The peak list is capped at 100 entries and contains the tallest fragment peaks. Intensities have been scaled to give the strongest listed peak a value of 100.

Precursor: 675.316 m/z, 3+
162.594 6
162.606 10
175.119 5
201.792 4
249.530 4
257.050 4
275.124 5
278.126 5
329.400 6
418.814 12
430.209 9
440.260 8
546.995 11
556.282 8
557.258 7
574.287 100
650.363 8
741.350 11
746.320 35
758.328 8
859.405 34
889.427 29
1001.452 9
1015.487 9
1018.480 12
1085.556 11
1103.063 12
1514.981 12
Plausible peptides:
- HHNEVELFESIDPNESK - 90%
Modifications: none
Calculated mass: 2022.9283 Da
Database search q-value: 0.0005
Observed mass: 2022.926 Da
Order not fixed by the main ion series: N3-E6, S10-D12, P13-K17
What each peak is: 275.124 (b2), 430.209 (b7^2), 556.282 (y5-H2O), 557.258 (y5-NH3), 574.287 (y5), 746.320 (b6), 859.405 (b7), 889.427 (y8), 1001.452 (y9-NH3), 1018.480 (y9)

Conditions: The biological source of the sample is Carassius carassius. Sample conditions: material: brain; extract: phosphopeptides (TiO2 enrichment). Digestion: trypsin. The instrument in this experiment was Q Exactive.